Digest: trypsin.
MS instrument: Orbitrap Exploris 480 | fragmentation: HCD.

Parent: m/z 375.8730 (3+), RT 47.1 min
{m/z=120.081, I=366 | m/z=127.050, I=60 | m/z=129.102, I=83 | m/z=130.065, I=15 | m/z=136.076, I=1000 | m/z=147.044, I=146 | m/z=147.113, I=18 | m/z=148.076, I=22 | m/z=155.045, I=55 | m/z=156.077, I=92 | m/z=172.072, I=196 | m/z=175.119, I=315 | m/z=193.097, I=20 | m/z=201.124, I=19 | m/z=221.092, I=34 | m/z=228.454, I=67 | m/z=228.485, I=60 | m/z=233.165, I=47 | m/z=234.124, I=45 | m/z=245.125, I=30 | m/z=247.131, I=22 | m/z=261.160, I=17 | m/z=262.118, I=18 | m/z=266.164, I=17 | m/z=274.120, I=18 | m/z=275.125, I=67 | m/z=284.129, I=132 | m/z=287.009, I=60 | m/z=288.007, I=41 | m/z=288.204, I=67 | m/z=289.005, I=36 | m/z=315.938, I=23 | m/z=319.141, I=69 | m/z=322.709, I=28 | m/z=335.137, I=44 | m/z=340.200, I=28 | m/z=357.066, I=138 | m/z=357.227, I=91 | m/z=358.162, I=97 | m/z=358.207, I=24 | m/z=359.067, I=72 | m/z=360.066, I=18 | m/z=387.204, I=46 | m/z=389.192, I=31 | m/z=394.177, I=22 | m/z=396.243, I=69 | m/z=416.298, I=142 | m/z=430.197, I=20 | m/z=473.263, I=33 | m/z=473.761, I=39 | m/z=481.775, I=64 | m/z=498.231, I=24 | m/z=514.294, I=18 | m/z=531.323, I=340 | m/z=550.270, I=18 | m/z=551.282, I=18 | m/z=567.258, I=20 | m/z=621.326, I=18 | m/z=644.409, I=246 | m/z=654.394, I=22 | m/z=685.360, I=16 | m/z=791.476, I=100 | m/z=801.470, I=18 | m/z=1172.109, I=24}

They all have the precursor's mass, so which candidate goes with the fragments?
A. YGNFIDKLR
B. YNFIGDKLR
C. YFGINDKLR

A = YGNFIDKLR. Series b and y, matched ions: 12 for A, 6 for B and 6 for C.

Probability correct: 0.99
Labelled peaks:
136.076 → imm. Y
120.081 → imm. F
531.323 → y4
175.119 → y1
644.409 → y5
172.072 → int GN
416.298 → y3
791.476 → y6
396.243 → y6++
319.141 → int GNF
288.204 → y2
481.775 → y8++
233.165 → int FI-CO
234.124 → int NF-CO
335.137 → b3
473.761 → y8-NH3++ 13C
221.092 → b2
473.263 → y8-NH3++
322.709 → y5++
193.097 → a2
514.294 → y4-NH3
262.118 → int NF
266.164 → y4++
261.160 → int FI